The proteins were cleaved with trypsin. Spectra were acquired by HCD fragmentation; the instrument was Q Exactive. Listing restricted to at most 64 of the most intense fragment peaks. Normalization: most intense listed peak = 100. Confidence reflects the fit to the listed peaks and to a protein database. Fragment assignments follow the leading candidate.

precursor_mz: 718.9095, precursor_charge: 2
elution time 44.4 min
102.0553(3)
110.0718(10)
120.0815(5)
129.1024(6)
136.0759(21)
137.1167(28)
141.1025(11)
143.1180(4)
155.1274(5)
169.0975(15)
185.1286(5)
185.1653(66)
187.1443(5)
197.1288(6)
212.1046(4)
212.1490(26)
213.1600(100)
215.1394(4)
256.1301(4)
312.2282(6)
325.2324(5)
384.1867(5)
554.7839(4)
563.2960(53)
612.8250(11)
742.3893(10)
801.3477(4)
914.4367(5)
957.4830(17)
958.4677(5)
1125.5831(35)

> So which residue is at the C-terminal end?
That is lysine (K).

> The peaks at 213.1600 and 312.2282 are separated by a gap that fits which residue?
The observed gap, 99.0682, agrees with the residue mass of valine (V), 99.0684.

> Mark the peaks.
155.13 y1 +K(+8.01), 212.15 y2 +G, 325.23 y3 +I, 957.48 y9, 1125.58 y11 +PA, 563.30 y11++, 612.83 y12++ +V, 213.16 b2 +LV, 312.23 b3 +V, 137.12 y1-H2O, 554.78 y11-NH3++, 185.17 a2, 141.10 int(PA-CO), 169.10 int(PA), 197.13 int(VP), 256.13 int(PAS), 384.19 int(PASQ)

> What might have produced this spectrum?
{"LVVPASQC(+57.02)GSLIGK(+8.01)": "99%"}